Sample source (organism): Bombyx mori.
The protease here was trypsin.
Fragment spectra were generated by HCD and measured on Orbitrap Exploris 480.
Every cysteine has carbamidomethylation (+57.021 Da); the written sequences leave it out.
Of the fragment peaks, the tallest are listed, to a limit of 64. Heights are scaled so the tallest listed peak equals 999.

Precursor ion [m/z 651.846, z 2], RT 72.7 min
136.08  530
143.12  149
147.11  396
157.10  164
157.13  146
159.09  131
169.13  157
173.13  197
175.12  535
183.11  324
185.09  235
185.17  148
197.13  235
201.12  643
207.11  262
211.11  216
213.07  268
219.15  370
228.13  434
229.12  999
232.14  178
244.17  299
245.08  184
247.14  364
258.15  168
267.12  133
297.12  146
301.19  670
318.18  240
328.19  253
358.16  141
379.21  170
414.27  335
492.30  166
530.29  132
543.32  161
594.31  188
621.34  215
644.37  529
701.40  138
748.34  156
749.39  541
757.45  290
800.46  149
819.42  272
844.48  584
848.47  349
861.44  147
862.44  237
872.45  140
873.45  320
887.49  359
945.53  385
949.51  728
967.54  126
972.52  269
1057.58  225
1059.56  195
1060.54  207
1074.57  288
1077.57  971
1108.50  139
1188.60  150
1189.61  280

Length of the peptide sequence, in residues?
Length: 12 residues.

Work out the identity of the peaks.
147.11 (y1+), 201.12 (a2+), 211.11 (b2-H2O+), 229.12 (b2+), 244.17 (y2+), 301.19 (y3+), 358.16 (b3+), 414.27 (y4+), 543.32 (y5+), 644.37 (y6+), 757.45 (y7+), 844.48 (y8+), 945.53 (y9+), 1074.57 (y10+), 1189.61 (y11+)

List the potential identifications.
{"LDETSLTEIGPK": 0.99}

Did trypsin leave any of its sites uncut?
No, none.